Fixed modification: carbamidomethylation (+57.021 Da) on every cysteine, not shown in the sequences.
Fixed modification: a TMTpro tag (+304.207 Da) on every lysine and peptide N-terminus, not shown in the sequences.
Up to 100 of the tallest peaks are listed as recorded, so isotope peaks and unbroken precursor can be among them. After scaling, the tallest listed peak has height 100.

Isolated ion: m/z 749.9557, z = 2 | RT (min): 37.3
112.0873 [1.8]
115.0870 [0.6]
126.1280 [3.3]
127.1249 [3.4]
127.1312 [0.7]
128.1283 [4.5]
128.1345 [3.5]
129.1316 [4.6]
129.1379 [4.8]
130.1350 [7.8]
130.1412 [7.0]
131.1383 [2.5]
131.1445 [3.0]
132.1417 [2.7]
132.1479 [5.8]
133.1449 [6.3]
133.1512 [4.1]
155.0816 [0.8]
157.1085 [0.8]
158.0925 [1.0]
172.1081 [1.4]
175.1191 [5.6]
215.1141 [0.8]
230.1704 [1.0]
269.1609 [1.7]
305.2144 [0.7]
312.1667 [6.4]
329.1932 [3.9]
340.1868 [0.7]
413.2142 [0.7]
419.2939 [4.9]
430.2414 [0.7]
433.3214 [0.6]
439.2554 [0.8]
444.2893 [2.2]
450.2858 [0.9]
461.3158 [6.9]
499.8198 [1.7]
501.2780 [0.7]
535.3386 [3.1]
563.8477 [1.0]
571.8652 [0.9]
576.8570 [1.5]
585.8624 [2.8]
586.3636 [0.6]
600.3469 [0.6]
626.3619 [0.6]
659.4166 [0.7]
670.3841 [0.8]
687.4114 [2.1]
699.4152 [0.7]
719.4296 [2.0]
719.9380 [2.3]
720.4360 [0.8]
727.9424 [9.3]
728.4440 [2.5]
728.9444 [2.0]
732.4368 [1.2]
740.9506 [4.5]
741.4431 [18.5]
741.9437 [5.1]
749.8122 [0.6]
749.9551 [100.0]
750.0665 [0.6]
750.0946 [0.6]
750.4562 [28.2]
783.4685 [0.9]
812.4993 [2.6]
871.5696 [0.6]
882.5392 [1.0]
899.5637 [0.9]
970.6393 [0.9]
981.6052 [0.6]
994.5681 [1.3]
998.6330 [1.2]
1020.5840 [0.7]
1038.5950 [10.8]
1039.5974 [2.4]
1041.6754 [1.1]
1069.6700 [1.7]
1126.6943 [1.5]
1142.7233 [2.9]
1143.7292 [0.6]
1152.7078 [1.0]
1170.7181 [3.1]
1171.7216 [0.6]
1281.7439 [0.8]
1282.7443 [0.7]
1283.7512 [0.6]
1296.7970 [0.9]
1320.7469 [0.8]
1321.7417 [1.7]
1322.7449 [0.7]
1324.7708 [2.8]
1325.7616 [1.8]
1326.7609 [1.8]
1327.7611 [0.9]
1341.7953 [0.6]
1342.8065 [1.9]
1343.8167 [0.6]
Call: RPEIVVATPGR
Assignment confidence: 99%
Chemical formula: C60[13C]7H116N18[15N]2O18 | Precursor error: +1.1 ppm | Intensity explained: 84% | Bonds covered: 8 of 10 | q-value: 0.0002 | Protein's organism: Homo sapiens | Observed mass: 1497.897 Da
Assignments: 112.0873: immonium R-NH3 | 126.1280: reporter | 127.1249: reporter | 127.1312: reporter | 128.1283: reporter | 128.1345: reporter | 129.1316: reporter | 129.1379: reporter | 130.1350: reporter | 130.1412: reporter | 131.1383: reporter | 131.1445: reporter | 132.1417: reporter | 132.1479: reporter | 133.1449: reporter | 133.1512: reporter | 155.0816: internal-PG | 157.1085: y1-H2O | 158.0925: y1-NH3 | 175.1191: y1 | 215.1141: y2-NH3 | 305.2144: tag ion | 312.1667: y3-NH3 | 329.1932: y3 | 340.1868: internal-PEI | 413.2142: y4-NH3 | 430.2414: y4 | 433.3214: a1 | 439.2554: internal-PEIV | 450.2858: b5^2 | 461.3158: b1 | 499.8198: b6^2 | 501.2780: y5 | 535.3386: b7^2 | 576.8570: b8-H2O^2 | 585.8624: b8^2 | 586.3636: b8^2 iso1 | 600.3469: y6 | 659.4166: a3 | 670.3841: b3-NH3 | 687.4114: b3 | 699.4152: y7 | 740.9506: prec-H2O^2 | 741.4431: prec-NH3^2 | 741.9437: prec-NH3^2 iso1 | 749.9551: prec^2 | 750.4562: prec^2 iso1 | 783.4685: b4-NH3 | 812.4993: y8 | 871.5696: a5 | 882.5392: b5-NH3 | 899.5637: b5 | 970.6393: a6 | 981.6052: b6-NH3 | 998.6330: b6 | 1020.5840: y10-H2O | 1038.5950: y10 | 1039.5974: y10 iso1 | 1041.6754: a7 | 1069.6700: b7 | 1142.7233: a8 | 1143.7292: a8 iso1 | 1152.7078: b8-H2O | 1170.7181: b8 | 1171.7216: b8 iso1

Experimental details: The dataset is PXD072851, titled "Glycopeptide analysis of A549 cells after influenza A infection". The sample: organism: Homo sapiens; influenza A virus; strain: A549; material: cells; fraction: F13. Proteolytic enzyme: trypsin. Fragmentation by HCD.